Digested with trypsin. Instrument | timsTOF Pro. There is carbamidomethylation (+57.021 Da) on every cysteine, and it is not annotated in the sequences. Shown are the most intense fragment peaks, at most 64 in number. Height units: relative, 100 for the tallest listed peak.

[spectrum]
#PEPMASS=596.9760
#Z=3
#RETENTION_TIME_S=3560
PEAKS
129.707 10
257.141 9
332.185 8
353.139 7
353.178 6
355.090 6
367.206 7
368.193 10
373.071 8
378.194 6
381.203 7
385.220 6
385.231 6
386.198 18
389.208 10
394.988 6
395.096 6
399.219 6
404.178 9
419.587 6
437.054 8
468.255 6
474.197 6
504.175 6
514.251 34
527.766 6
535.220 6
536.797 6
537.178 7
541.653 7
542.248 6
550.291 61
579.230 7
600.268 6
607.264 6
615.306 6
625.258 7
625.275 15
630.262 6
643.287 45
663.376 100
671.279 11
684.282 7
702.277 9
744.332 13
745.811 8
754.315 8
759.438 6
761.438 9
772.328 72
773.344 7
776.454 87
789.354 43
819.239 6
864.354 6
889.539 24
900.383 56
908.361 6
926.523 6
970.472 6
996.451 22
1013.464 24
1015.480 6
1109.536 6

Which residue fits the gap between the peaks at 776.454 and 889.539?
The difference is 113.085, which corresponds to leucine or isoleucine (L/I), residue mass 113.084.

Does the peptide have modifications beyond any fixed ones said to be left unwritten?
Modifications to report: none.

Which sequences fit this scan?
{"TPLSDEEQLLLFQQK": "98%"}

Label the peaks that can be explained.
381.203 -> b4-H2O, 386.198 -> y3-NH3, 399.219 -> b4, 514.251 -> b5, 550.291 -> y4, 625.275 -> b6-H2O, 643.287 -> b6, 663.376 -> y5, 671.279 -> PLSDEE internal, 744.332 -> a7, 754.315 -> b7-H2O, 759.438 -> y6-NH3, 772.328 -> b7, 776.454 -> y6, 889.539 -> y7, 900.383 -> b8, 996.451 -> b9-NH3, 1013.464 -> b9, 1109.536 -> b10-NH3

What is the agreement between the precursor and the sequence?
From the calculated m/z, 596.9841, an error of -13.6 ppm follows.

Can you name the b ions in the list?
b4, b5, b6, b7, b8 and b9.

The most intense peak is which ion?
That peak, m/z 663.376, is y5: the last 5 residues (LFQQK), charge 1+.

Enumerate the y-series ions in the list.
y4, y5, y6 and y7.